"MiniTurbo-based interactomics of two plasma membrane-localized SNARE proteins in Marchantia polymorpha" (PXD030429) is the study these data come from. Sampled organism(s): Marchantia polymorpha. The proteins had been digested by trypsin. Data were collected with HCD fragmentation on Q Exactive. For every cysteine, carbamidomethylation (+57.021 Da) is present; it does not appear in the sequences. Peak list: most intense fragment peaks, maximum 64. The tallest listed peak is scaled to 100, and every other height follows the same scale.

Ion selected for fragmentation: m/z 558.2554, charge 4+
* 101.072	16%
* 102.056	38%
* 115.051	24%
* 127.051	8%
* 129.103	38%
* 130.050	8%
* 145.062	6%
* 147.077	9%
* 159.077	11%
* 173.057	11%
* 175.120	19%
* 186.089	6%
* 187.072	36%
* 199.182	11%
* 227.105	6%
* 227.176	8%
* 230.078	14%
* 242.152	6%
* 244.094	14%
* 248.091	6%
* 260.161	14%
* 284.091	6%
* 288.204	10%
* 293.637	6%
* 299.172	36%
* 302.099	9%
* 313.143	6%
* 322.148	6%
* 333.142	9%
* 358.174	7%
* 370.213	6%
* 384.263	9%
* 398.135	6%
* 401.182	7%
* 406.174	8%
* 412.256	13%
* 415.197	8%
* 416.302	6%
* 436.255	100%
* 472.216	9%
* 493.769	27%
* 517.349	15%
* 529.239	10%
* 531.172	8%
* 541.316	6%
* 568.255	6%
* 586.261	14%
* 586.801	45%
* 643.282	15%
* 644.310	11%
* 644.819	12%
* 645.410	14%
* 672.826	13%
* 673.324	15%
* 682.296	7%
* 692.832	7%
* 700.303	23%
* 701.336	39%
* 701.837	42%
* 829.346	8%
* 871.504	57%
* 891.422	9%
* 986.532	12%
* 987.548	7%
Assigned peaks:
* 101.072 = Imm-Q
* 102.056 = Imm-E
* 115.051 = b_2
* 145.062 = internal-DG-28
* 159.077 = internal-GE-28
* 173.057 = internal-DG
* 175.120 = y_1
* 187.072 = internal-GE
* 227.105 = internal-PE
* 230.078 = internal-DGG
* 244.094 = internal-GGE
* 284.091 = internal-DGE-18
* 288.204 = y_2
* 293.637 = b_8^2+
* 302.099 = internal-DGE
* 313.143 = b_9-18^2+
* 322.148 = b_9^2+
* 358.174 = b_4
* 406.174 = b_11-18^2+
* 415.197 = b_5
* 416.302 = y_3
* 436.255 = y_7^2+
* 472.216 = b_6
* 493.769 = y_8^2+
* 517.349 = y_4
* 529.239 = b_7
* 568.255 = b_8-18
* 586.261 = b_8
* 586.801 = y_10^2+
* 643.282 = b_9
* 644.310 = y_11^2+
* 645.410 = y_5
* 672.826 = y_12^2+
* 673.324 = y_12^2+ M+1
* 682.296 = b_10-18
* 700.303 = b_10
* 701.336 = y_13^2+
* 701.837 = y_13^2+ M+1
* 829.346 = b_11
* 871.504 = y_7
* 986.532 = y_8
Peptide call: GGKDGGGGGGEGGDGEDPEQTKLR
ID confidence: near certain, 99%
Intensity explained: 75%
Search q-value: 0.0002
Protein match: Vesicle-fusing ATPase (AXG93_1847s1450, A0A176VH70)
Protein positions: 479-502
Organism: Marchantia polymorpha